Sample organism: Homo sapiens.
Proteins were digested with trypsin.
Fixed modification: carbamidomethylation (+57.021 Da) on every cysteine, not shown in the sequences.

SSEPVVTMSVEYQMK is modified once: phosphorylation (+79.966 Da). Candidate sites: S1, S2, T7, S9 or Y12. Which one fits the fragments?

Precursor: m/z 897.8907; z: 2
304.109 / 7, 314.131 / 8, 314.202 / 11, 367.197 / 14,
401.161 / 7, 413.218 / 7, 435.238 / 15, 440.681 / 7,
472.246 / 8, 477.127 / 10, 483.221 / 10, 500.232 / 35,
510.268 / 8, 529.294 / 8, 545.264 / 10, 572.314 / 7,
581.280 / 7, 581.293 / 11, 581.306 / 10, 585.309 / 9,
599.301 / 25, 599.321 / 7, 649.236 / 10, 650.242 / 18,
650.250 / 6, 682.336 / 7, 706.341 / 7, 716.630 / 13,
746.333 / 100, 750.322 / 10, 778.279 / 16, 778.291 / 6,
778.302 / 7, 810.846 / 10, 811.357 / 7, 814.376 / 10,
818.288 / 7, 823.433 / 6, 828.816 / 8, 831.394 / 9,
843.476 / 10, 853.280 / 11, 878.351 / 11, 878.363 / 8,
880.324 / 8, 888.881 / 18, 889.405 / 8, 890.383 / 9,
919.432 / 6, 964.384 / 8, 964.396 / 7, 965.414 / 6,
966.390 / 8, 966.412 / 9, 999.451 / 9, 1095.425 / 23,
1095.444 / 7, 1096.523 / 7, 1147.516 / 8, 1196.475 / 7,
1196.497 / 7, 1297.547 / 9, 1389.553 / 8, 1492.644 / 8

What is seen for y4 at 649.236 and y5 at 778.279 fits Y12 and does not fit S9. The signal assigned to y4 at 649.236, y5 at 778.279 and y8 at 1095.425 is compatible with Y12 and not with T7. Fits Y12, not S2: b5 at 500.232, b6 at 599.301 and y12(2+) at 746.333. Position of the modification: Y12. Written out: SSEPVVTMSVEY[Phospho]QMK.

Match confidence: very strong
Peak assignments: 746.333 [y12(2+)], 500.232 [b5], 599.301 [b6], 1095.425 [y8], 888.881 [precursor-18(2+)], 778.279 [y5], 581.293 [b6-18], 649.236 [y4], 810.846 [y13(2+)], 831.394 [b8], 1389.553 [b12], 964.384 [y7], 314.131 [int SEP], 1196.475 [y9], 304.109 [b3], 682.336 [b7-18], 401.161 [b4]